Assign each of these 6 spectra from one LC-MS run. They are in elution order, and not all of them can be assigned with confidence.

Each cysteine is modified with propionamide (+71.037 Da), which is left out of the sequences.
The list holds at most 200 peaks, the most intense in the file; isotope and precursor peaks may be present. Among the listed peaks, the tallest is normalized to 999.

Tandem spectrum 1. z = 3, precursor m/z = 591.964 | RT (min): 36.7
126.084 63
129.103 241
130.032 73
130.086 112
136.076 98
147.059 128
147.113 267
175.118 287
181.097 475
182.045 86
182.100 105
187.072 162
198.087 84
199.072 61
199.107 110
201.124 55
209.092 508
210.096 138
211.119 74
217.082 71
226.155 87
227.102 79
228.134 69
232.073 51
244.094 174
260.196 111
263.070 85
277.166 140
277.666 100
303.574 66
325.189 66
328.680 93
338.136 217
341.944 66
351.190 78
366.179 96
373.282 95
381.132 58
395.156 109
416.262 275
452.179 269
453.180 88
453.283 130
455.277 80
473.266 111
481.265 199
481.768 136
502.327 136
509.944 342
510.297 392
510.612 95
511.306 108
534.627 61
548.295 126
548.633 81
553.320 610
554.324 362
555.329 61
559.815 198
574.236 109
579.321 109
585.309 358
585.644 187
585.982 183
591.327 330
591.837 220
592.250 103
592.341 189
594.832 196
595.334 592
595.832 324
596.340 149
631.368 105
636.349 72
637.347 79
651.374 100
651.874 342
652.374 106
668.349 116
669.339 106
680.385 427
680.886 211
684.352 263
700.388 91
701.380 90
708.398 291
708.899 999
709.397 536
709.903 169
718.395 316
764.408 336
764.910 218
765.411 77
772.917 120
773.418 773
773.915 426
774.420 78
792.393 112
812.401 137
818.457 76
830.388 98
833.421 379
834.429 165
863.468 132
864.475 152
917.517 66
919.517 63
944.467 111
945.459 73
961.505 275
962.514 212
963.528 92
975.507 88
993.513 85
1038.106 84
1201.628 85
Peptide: KPNIGCQQDSEELLK as its M+1 isotope
How sure: 0.90
Other possibilities: KPNIGCQQ(deam)DSEELLK (confidence 0.10)
Deamidation and a 13C precursor both add about 1 Da.
Cleavages seen: 12 of 14 | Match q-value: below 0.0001 | Source protein: Ubiquitin-like modifier-activating enzyme 6 (UBA6, A4FV03)
Assigned peaks (best match):
129.103	y1-H2O
130.086	y1-NH3
147.113	y1
226.155	b2
260.196	y2
351.190	y6-NH3²⁺
373.282	y3
453.283	b4
502.327	y4
510.297	b5
631.368	y5
684.352	b6
700.388	y6-H2O
701.380	y6-NH3
718.395	y6
812.401	b7
833.421	y7
834.429	y7 iso1
944.467	y8-NH3

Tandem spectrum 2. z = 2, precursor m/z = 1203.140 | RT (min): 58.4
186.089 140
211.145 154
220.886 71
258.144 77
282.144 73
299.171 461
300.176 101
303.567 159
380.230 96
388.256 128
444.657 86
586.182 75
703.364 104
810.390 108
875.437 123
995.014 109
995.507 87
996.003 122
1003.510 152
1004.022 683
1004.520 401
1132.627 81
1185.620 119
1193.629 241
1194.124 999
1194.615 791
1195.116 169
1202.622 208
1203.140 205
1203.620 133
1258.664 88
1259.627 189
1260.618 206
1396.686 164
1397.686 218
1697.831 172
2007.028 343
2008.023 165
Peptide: QGLVPLVN(deam)SVHGSQLGNAEDLQK as its M+1 isotope
How sure: 0.60
Other possibilities: QGLVPLVNSVHGSQLGNAEDLQK as its M+2 isotope (confidence 0.15); QGLVPLVNSVHGSQLGN(deam)AEDLQK as its M+1 isotope (confidence 0.10)
Deamidation and a 13C precursor both add about 1 Da.
Source protein: Apolipoprotein A-IV (APOA4, Q32PJ2)
Assigned peaks (best match):
186.089	b2
211.145	PL internal
258.144	y2-NH3
282.144	b3-NH3
299.171	b3
300.176	b3 iso1
380.230	b4-H2O
388.256	y3
703.364	y6
995.014	y19-H2O²⁺
995.507	y19-H2O²⁺ iso1
996.003	y19-H2O²⁺ iso2
1004.022	y19²⁺
1004.520	y19²⁺ iso1
1185.620	b12-NH3
1193.629	p-H2O²⁺
1194.124	p-NH3²⁺
1194.615	p-NH3²⁺ iso1
1195.116	p-NH3²⁺ iso2
1259.627	y12
1396.686	y13
1397.686	y13 iso1
1697.831	y16
2007.028	y19
2008.023	y19 iso1

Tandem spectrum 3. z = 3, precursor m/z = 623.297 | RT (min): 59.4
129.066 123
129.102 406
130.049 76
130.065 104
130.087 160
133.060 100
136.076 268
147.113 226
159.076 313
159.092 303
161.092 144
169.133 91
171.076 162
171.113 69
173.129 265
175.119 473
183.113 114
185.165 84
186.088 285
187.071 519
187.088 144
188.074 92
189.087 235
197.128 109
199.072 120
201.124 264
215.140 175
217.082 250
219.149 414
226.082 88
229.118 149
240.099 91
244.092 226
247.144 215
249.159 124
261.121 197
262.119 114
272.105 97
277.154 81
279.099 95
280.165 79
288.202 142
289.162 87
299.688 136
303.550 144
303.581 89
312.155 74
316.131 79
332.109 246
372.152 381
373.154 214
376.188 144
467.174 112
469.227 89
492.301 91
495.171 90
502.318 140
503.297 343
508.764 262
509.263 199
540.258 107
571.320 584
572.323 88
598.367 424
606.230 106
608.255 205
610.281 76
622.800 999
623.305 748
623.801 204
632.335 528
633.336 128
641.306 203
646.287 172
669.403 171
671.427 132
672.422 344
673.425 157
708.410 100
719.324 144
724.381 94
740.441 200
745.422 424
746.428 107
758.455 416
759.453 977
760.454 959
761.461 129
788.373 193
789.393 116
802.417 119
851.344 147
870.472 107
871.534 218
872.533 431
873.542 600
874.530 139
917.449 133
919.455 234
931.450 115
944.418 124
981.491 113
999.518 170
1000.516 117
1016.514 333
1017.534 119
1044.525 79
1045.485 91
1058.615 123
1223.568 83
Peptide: TDDYLDQPCLETINR as its M+1 isotope
How sure: 0.90
Cleavages seen: 11 of 14 | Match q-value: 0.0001 | Source protein: Rab GDP dissociation inhibitor alpha (GDI1, P21856)
Assigned peaks:
136.076	Y immonium
175.119	y1
189.087	a2
199.072	b2-H2O
217.082	b2
289.162	y2
332.109	b3
467.174	a4
495.171	b4
503.297	y4
508.764	y8²⁺
509.263	y8²⁺ iso1
608.255	b5
632.335	y5
633.336	y5 iso1
745.422	y6
746.428	y6 iso1
851.344	b7
919.455	y7
1016.514	y8

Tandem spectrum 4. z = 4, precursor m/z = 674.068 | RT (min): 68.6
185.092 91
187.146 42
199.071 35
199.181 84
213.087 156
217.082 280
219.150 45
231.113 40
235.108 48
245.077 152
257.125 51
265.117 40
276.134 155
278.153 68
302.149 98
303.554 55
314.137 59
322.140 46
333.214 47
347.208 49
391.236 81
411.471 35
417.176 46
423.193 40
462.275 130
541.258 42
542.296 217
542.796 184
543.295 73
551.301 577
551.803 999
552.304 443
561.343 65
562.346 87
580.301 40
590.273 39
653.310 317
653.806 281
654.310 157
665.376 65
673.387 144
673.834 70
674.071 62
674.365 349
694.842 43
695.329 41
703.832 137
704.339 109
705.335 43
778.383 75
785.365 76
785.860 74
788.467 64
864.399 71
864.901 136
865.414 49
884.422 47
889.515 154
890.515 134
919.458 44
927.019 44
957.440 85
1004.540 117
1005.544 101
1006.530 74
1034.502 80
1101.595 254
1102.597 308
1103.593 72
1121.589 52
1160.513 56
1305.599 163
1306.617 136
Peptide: AGFVGAQFWSAYTPCDTQNKDSVK as its M+2 isotope
How sure: 0.90
Cleavages seen: 8 of 23 | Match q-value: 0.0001 | Source protein: Dipeptidase 1 (DPEP1, Q3SZM7)
Assigned peaks:
276.134	b3
333.214	y3
653.310	y11²⁺
653.806	y11²⁺ iso1
654.310	y11²⁺ iso2
703.832	y12²⁺
704.339	y12²⁺ iso1
778.383	b8
785.365	y13²⁺
785.860	y13²⁺ iso1
864.399	y15²⁺
864.901	y15²⁺ iso1
957.440	y16²⁺
1034.502	y9
1305.599	y11

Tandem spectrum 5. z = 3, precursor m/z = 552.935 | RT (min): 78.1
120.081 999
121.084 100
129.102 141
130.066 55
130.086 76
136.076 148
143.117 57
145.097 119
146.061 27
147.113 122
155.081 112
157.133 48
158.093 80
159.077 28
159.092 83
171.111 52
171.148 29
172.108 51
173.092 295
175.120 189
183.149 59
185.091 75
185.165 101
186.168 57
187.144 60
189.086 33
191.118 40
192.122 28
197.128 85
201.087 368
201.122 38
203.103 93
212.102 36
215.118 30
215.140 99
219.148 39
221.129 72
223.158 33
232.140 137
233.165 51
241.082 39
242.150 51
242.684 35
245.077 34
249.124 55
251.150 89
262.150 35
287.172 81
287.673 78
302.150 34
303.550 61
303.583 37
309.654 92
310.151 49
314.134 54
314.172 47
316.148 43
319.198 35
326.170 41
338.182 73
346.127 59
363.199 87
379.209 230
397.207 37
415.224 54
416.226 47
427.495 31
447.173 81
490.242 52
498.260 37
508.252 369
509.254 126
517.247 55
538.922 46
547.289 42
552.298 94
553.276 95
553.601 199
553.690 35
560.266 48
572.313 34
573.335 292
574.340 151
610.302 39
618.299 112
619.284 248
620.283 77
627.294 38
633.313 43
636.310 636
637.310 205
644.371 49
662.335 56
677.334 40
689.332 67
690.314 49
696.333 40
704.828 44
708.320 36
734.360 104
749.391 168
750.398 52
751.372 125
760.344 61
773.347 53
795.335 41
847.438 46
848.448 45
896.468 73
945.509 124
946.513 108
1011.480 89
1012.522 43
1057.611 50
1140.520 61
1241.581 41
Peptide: AEITTEDFLQEFGR as its M+1 isotope
How sure: 0.99
Cleavages seen: 12 of 13 | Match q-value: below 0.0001 | Source protein: Acyl-CoA dehydrogenase family member 10 (LOC511425, A0AAA9TJ26)
Assigned peaks:
120.081	F immonium
121.084	F immonium iso1
158.093	y1-NH3
173.092	a2
175.120	y1
185.091	TT-H2O internal
187.144	IT-CO internal
197.128	IT-H2O internal
201.087	b2
203.103	TT internal
215.118	y2-NH3
215.140	IT internal
232.140	y2
242.150	LQ internal
245.077	ED internal
309.654	y5-H2O²⁺
310.151	y5-NH3²⁺
314.172	b3
346.127	TED internal
379.209	y3
397.207	b4-H2O
415.224	b4
447.173	TTED internal
490.242	y4-H2O
498.260	b5-H2O
508.252	y4
509.254	y4 iso1
618.299	y5-H2O
619.284	y5-NH3
620.283	y5-NH3 iso1
627.294	b6-H2O
636.310	y5
637.310	y5 iso1
749.391	y6
750.398	y6 iso1
760.344	b7
896.468	y7
1011.480	y8
1140.520	y9
1241.581	y10

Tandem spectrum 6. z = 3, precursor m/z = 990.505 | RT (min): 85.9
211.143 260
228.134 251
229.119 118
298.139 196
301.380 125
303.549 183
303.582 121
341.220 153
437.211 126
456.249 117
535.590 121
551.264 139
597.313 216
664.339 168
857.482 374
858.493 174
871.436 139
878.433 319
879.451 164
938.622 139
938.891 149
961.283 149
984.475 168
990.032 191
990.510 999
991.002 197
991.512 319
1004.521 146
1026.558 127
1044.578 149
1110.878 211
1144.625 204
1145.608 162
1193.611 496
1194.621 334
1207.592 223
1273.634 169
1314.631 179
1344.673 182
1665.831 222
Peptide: NLLDVTCSSLSVTQEEAEQLLQALHR as its M+1 isotope
How sure: 0.60
Assigned peaks:
228.134	b2
341.220	b3
456.249	b4
1026.558	y18²⁺
1207.592	y21²⁺
1314.631	y23²⁺
1665.831	y14

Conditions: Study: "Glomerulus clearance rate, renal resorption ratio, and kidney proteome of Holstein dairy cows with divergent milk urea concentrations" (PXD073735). Taxonomy: Bos taurus. The sample: strain: German Holstein; material: kidney cortex and medulla; medium: total mixed ration, 15% crude protein. Digested with trypsin. Mass spectrometer: Q Exactive HF.